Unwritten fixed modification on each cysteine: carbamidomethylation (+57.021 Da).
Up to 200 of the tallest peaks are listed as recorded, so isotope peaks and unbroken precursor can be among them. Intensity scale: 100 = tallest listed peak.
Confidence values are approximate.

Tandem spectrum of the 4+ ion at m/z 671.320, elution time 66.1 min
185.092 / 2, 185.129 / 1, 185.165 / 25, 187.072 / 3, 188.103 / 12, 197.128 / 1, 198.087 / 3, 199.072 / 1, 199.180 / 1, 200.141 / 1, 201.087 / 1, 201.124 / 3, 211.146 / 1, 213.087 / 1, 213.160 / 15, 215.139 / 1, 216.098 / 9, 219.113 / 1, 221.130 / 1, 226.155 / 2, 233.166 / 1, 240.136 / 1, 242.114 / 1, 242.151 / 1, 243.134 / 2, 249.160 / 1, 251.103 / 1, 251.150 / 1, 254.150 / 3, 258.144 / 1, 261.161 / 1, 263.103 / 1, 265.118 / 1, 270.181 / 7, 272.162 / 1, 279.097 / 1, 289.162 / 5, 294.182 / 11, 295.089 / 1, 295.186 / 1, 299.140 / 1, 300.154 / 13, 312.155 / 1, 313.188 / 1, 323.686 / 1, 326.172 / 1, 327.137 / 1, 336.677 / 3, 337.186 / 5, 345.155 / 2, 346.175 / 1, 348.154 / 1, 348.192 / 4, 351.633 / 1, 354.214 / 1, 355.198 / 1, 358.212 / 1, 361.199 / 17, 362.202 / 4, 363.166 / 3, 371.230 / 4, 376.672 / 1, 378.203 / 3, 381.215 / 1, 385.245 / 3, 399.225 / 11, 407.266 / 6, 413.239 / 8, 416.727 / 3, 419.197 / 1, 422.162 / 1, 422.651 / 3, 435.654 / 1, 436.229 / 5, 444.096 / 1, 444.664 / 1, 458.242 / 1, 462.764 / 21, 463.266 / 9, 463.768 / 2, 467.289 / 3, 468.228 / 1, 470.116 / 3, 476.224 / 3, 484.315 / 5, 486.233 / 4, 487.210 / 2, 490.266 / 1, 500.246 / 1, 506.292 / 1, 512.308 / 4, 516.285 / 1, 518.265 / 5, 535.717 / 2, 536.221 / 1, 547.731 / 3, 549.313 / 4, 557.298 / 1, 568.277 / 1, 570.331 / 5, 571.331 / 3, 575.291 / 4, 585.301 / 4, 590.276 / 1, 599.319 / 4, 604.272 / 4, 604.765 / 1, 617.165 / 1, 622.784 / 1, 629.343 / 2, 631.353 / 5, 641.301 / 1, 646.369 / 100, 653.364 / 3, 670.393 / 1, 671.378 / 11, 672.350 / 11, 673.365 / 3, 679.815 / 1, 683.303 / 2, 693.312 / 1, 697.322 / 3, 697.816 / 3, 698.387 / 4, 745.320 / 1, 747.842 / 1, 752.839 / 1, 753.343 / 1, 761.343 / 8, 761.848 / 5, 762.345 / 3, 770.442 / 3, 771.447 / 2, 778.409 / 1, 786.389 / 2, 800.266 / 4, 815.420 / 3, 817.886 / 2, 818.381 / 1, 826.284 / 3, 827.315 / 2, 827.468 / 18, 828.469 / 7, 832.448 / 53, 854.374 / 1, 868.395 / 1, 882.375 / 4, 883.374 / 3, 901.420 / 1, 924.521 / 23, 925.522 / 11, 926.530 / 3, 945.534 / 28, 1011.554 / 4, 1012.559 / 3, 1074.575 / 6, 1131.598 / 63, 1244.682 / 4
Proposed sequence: YDTDHLHPDLWQIFDNPVDWR
Chance of being right: 90%
PTMs: none
Chemical formula: C124H168N32O36
Monoisotopic mass: 2681.2299 Da
Explained intensity: 10%
From protein: Multifunctional procollagen lysine hydroxylase and glycosyltransferase LH3 (Plod3, Q9R0E1)
Position in protein: 524-544
Species: Mus musculus
Order taken from the database: Y1-D2, T3-L6, P8-D9, W20-R21
Explained peaks: 251.10 a2, 279.10 b2, 336.68 y5²⁺, 361.20 y2, 362.20 y2 iso1, 476.22 y3, 547.73 b9²⁺, 575.29 y4, 604.27 b10²⁺, 697.32 b11²⁺, 745.32 b6, 752.84 b12-NH3²⁺, 753.34 b12-NH3²⁺ iso1, 761.34 b12²⁺, 761.85 b12²⁺ iso1, 762.35 b12²⁺ iso2, 786.39 y6, 817.89 b13²⁺, 818.38 b13²⁺ iso1, 882.38 b7, 883.37 b7 iso1, 901.42 y7

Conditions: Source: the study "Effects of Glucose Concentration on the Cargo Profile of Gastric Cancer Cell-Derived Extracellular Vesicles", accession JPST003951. The sample was taken from Mus musculus. Sample details: strain: GAN-KP gastric cancer cells; material: extracellular vesicles from conditioned medium. enzyme=trypsin. Spectrometer: Q Exactive.